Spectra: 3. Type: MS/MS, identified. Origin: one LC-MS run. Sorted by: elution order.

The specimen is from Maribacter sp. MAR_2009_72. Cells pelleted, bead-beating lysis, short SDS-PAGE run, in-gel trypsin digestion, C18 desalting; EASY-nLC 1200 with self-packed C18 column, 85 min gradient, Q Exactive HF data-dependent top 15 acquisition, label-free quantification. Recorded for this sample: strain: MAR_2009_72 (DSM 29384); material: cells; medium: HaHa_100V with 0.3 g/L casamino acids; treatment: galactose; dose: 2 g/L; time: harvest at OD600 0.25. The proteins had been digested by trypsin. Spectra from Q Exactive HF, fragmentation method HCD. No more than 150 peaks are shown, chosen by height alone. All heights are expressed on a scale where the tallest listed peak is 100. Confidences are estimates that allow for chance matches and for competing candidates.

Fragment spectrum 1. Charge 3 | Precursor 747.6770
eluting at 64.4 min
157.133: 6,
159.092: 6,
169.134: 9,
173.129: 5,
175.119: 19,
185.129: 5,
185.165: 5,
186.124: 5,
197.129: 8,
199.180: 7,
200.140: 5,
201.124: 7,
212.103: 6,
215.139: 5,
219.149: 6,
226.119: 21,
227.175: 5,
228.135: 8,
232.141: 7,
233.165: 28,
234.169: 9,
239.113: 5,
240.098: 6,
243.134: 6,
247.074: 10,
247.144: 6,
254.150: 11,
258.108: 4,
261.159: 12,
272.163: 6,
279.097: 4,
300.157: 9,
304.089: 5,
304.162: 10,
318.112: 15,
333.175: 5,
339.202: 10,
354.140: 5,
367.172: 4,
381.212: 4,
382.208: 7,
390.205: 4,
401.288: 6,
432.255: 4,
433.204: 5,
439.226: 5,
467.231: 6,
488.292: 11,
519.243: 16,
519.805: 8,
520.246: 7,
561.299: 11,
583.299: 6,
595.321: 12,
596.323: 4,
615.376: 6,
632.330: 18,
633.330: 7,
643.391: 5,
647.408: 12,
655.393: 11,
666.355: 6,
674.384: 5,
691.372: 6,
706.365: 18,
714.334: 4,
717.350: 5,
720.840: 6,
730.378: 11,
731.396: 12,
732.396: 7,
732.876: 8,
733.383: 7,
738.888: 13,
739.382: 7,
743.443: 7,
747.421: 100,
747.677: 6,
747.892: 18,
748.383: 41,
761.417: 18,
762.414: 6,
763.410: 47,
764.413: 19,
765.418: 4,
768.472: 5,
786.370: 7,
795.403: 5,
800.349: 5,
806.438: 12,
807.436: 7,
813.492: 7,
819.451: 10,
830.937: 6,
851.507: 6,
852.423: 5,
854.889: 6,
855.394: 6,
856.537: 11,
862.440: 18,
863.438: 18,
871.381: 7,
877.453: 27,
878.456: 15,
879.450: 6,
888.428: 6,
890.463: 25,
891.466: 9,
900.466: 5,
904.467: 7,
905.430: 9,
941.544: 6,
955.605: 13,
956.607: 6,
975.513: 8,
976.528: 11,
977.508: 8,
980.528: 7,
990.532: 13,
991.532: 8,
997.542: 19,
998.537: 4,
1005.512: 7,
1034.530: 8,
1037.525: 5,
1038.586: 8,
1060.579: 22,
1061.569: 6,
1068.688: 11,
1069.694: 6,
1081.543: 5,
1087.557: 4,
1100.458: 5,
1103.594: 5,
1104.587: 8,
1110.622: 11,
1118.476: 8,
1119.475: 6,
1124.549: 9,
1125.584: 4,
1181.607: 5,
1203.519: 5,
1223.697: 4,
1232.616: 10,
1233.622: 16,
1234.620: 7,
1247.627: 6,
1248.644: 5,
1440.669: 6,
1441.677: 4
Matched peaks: 890.46: y7, 175.12: y1, 761.42: y6, 318.11: b3, 561.30: y4, 304.16: y2, 247.07: b2, 891.47: y7 iso1, 905.43: y15^2, 1124.55: y9, 786.37: y13^2, 871.38: b8, 720.84: y12^2, 854.89: y14^2, 855.39: y14^2 iso1, 1440.67: y12, 762.41: y6 iso1, 1037.53: y8, 1203.52: b11, 433.20: y3, 800.35: b7, 674.38: y5, 1441.68: y12 iso1, 381.21: y6^2
Proposed peptide: MDALTHMAMNSFESLKEER picked at isotope +1, probability 99%
Molecular formula: C93H150N26O32S3
Calculated mass: 2239.0072 Da
Intensity explained: 15%

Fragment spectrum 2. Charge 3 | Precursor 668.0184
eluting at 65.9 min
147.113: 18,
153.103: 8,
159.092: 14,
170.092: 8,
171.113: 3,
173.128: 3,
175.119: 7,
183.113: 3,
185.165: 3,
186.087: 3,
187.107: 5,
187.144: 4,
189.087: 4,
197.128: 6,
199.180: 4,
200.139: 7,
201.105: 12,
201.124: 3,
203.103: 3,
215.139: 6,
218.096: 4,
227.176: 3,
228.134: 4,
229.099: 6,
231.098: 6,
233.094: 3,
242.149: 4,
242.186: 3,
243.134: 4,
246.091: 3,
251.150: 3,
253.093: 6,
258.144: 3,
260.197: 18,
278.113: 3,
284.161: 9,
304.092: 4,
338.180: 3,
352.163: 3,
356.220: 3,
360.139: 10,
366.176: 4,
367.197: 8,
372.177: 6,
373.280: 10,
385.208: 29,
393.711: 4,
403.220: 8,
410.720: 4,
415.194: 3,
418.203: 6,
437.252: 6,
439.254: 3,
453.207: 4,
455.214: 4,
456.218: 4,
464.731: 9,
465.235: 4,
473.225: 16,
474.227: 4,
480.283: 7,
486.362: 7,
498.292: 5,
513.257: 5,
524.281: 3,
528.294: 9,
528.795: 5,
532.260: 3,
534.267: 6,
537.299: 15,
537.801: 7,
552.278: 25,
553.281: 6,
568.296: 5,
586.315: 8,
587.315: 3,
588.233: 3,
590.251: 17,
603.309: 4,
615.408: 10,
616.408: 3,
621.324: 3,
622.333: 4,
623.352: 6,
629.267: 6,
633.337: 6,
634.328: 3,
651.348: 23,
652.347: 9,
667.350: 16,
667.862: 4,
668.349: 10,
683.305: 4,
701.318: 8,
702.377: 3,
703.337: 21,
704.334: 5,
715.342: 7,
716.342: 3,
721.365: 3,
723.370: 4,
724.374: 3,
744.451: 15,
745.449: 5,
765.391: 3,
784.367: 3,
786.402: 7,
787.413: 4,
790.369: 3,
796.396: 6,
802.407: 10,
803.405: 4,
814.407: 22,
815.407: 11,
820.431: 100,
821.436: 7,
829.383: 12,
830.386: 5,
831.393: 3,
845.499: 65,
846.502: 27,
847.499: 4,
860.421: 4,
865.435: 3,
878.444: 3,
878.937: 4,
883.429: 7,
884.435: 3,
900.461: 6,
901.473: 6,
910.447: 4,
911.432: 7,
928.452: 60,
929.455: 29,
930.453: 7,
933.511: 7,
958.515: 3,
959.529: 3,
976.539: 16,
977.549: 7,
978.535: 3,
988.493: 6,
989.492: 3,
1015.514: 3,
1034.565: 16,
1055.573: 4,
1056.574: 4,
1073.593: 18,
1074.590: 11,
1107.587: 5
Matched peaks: 845.50: y7, 928.45: b8, 929.46: b8 iso1, 846.50: y7 iso1, 552.28: b5, 651.35: b6, 814.41: b7, 147.11: y1, 260.20: y2, 1073.59: y9, 473.23: int(TEEL), 976.54: y8, 744.45: y6, 537.30: y9^2, 201.11: int(PM-CO), 815.41: b7 iso1, 1074.59: y9 iso1, 615.41: y5, 360.14: int(TEE), 373.28: y3, 652.35: b6 iso1, 528.29: y9-H2O^2, 464.73: b8^2, 701.32: int(PMTEEL), 930.45: b8 iso2, 486.36: y4, 911.43: b8-NH3, 537.80: y9^2 iso1, 977.55: y8 iso1, 553.28: b5 iso1, 633.34: b6-H2O, 796.40: b7-H2O, 437.25: b4, 215.14: int(EL-CO), 900.46: a8, 623.35: a6, 372.18: int(EEL), 231.10: int(TE), 229.10: int(PM), 534.27: b5-H2O, 253.09: int(HD), 528.80: y9-H2O^2 iso1, 745.45: y6 iso1, 513.26: b9^2, 187.11: b2, 910.45: b8-H2O, 465.24: b8^2 iso1, 847.50: y7 iso2, 1055.57: y9-H2O, 453.21: int(SLHD), 187.14: y3^2, 199.18: int(LI-CO), 474.23: int(TEEL) iso1, 1056.57: y9-H2O iso1, 366.18: int(LHD), 243.13: int(EL), 251.15: int(LH), 278.11: int(YN), 173.13: int(SL-CO), 227.18: int(LI), 203.10: int(TE-CO), 356.22: int(ELI), 233.09: int(MT), 242.19: y2-H2O, 352.16: int(HDV), 524.28: a5, 616.41: y5 iso1, 183.11: int(SL-H2O), 588.23: int(PMTEE), 201.12: int(SL), 338.18: int(SLH)
Proposed peptide: VSLHDVYNPMTEELILK picked at isotope +1, probability 99%
Molecular formula: C90H145N21O28S
Calculated mass: 2000.0289 Da
Intensity explained: 55%

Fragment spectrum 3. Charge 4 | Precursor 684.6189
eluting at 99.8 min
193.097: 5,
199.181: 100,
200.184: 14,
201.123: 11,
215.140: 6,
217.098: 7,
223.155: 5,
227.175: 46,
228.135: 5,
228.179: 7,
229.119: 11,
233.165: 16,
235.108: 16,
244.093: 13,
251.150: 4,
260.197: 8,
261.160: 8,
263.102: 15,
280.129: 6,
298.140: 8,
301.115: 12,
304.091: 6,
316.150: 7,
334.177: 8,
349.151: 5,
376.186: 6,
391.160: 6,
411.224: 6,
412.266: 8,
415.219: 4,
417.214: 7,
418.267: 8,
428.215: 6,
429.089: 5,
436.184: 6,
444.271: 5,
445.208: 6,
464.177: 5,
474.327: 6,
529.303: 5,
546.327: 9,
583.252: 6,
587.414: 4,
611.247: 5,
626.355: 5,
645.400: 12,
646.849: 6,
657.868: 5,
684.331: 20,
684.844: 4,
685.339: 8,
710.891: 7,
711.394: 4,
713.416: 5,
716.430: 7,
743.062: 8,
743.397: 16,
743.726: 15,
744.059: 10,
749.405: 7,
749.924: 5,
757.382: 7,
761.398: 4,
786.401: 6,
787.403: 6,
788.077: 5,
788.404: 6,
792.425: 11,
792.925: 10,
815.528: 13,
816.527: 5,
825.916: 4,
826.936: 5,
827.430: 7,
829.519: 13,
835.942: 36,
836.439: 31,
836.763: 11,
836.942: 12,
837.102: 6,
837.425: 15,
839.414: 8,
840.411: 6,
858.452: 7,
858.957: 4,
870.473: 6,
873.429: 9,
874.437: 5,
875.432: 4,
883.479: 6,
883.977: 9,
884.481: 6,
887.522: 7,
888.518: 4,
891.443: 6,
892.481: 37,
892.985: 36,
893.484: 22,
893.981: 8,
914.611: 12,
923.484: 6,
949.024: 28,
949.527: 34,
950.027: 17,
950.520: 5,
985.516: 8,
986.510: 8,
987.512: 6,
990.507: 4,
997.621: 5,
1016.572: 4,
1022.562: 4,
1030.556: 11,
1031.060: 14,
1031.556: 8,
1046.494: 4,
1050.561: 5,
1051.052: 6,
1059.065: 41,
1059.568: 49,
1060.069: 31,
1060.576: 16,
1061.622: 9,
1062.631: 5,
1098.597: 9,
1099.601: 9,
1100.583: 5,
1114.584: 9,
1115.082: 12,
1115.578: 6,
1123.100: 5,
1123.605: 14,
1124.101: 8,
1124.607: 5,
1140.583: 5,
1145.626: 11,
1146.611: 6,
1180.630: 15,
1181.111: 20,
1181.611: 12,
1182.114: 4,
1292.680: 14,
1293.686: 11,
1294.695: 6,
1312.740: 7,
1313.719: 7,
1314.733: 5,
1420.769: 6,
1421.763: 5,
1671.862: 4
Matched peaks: 199.18: a2, 1059.57: y18^2 iso1, 227.18: b2, 1059.07: y18^2, 892.48: y15^2, 892.99: y15^2 iso1, 835.94: y14^2, 949.53: y16^2 iso1, 836.44: y14^2 iso1, 1060.07: y18^2 iso2, 949.02: y16^2, 893.48: y15^2 iso2, 950.03: y16^2 iso2, 235.11: int(FD-CO), 233.17: int(LF-CO), 1060.58: y18^2 iso3, 837.43: b7, 263.10: int(FD), 1180.63: y20^2, 1031.06: y17^2 iso1, 1292.68: y11, 1123.61: y19^2 iso1, 200.18: a2 iso1, 244.09: int(DQ), 645.40: y6, 836.94: y14^2 iso2, 301.12: int(DQG), 1115.08: y19-NH3^2 iso1, 201.12: y4-NH3^2, 792.43: y13^2, 1145.63: y10, 1030.56: y17^2, 1293.69: y11 iso1, 792.93: y13^2 iso1, 883.98: y15-NH3^2, 546.33: y5, 1114.58: y19-NH3^2, 261.16: int(LF), 260.20: y2, 1124.10: y19^2 iso2, 893.98: y15^2 iso3, 334.18: int(GYI), 1031.56: y17^2 iso2, 418.27: y4, 228.18: b2 iso1, 710.89: y12^2, 887.52: y8, 827.43: y14-NH3^2, 391.16: int(FDQ), 376.19: int(LFD), 883.48: y15-H2O^2, 786.40: b13-NH3^2, 1420.77: y12, 215.14: int(TI), 1294.70: y11 iso2, 884.48: y15-NH3^2 iso1, 646.85: y11^2, 1115.58: y19-NH3^2 iso2, 228.14: int(VQ), 1123.10: y19^2, 464.18: int(DQGY), 1050.56: y18-NH3^2, 1421.76: y12 iso1, 349.15: int(QGY), 1124.61: y19^2 iso3, 444.27: y8^2, 826.94: y14-H2O^2, 950.52: y16^2 iso3, 529.30: y5-NH3, 888.52: y8 iso1, 1016.57: y9, 711.39: y12^2 iso1
Proposed peptide: ILFDQGYILSYKFEENKVQGTIK picked at isotope +2, probability 99%
Molecular formula: C128H197N29O37
Calculated mass: 2732.4425 Da
Intensity explained: 65%